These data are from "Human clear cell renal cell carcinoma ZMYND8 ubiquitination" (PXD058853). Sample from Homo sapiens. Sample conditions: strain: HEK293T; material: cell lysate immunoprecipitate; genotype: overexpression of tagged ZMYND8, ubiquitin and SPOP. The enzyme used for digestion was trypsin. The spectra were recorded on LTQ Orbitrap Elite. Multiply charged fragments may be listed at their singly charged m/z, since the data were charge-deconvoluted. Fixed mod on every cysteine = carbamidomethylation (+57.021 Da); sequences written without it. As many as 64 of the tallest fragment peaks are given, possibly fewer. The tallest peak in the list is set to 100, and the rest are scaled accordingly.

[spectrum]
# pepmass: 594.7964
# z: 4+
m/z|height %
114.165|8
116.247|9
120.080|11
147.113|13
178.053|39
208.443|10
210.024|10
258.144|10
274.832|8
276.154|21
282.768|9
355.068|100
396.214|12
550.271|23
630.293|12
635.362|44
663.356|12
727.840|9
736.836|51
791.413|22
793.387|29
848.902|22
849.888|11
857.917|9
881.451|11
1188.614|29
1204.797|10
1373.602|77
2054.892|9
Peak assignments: 147.113 = y1; 276.154 = y2; 1373.602 = y11; 736.836 = y12^2; 793.387 = y13^2; 550.271 = b5; 663.356 = b6; 791.413 = b7; 396.214 = b7^2; 258.144 = y2-18; 848.902 = y14-17^2; 635.362 = a6
First choice: ANHNILQIVDVCHDVEKDEK
Match probability: 0.90
PTMs: only the fixed ones
Molecular formula: C100H162N30O35S
Monoisotopic mass: 2375.1540 Da
Explained intensity: 53%
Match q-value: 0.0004